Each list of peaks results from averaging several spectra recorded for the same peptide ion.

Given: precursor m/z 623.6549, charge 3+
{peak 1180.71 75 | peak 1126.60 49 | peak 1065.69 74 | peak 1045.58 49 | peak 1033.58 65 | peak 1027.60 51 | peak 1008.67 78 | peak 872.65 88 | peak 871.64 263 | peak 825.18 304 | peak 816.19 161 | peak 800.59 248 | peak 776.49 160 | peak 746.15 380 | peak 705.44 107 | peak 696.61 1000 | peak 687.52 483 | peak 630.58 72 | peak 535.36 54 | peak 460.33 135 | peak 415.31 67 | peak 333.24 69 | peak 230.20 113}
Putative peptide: GYGTVGGPN(+0.98)GHAIAPATVTK
ID confidence: 99%
Formula: C82H129N23O27
Monoisotopic mass: 1867.9428 Da
Matched intensity: 88%
Bond coverage: 9 of 19
Residues the ladder does not order: G1-Y2, G3-T4, G6-P8, A14-K20
Ions assigned: 687.52 is y7+, 800.59 is y8+ +I, 871.64 is y9+ +A, 1008.67 is y10+ +H, 1065.69 is y11+ +G, 1180.71 is y12+ +N(+0.98), 696.61 is y15++ +GGP, 746.15 is y16++ +V, 825.18 is y18++ +GT, 230.20 is y2-H2O+, 630.58 is y13-H2O++, 816.19 is y18-H2O++, 460.33 is b5-H2O+, 776.49 is a9+, 872.65 is y9+ 13C

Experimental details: Sample: Zea mays. Dissociation method: HCD. Fragment masses are of low resolution, good to about 0.5 m/z.